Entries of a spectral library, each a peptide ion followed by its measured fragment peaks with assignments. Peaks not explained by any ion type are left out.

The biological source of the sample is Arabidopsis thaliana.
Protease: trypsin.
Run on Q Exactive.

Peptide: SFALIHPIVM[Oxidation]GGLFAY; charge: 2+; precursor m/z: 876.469
m_z=306.142 height=13 ann=b3
m_z=419.231 height=6 ann=b4
m_z=532.312 height=3 ann=b5
m_z=591.818 height=8 ann=b11^2+
m_z=620.327 height=20 ann=b12^2+
m_z=641.383 height=3 ann=a6
m_z=669.374 height=19 ann=b6
m_z=879.514 height=7 ann=b8
m_z=978.584 height=22 ann=b9
m_z=1118.645 height=5 ann=b11-64
m_z=1125.603 height=17 ann=b10
m_z=1175.657 height=12 ann=b12-64
m_z=1239.661 height=92 ann=b12
m_z=1288.743 height=10 ann=b13-64
m_z=1324.748 height=13 ann=a13
m_z=1352.749 height=100 ann=b13
Confidence: 99%

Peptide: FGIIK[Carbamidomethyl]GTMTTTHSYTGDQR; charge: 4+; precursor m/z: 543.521
m_z=303.176 height=75 ann=y2
m_z=475.229 height=13 ann=y4
m_z=482.211 height=20 ann=y8^2+
m_z=532.743 height=10 ann=y9^2+
m_z=576.281 height=30 ann=y5
m_z=580.949 height=21 ann=y15^3+
m_z=583.266 height=12 ann=y10^2+
m_z=618.640 height=21 ann=y16^3+
m_z=633.799 height=25 ann=y11^2+
m_z=656.335 height=11 ann=y17^3+
m_z=675.337 height=54 ann=y18^3+
m_z=699.300 height=11 ann=y12^2+
m_z=707.866 height=4 ann=b13-18^2+
m_z=739.339 height=41 ann=y6
m_z=749.846 height=9 ann=y13^2+
m_z=769.348 height=21 ann=y14-18^2+
m_z=778.345 height=63 ann=y14^2+
m_z=808.365 height=7 ann=y7-18
m_z=826.373 height=100 ann=y7
m_z=870.908 height=40 ann=y15^2+
m_z=927.451 height=10 ann=y16^2+
m_z=963.430 height=40 ann=y8
m_z=1064.485 height=17 ann=y9
m_z=1165.534 height=18 ann=y10
m_z=1266.597 height=12 ann=y11
Confidence: 90%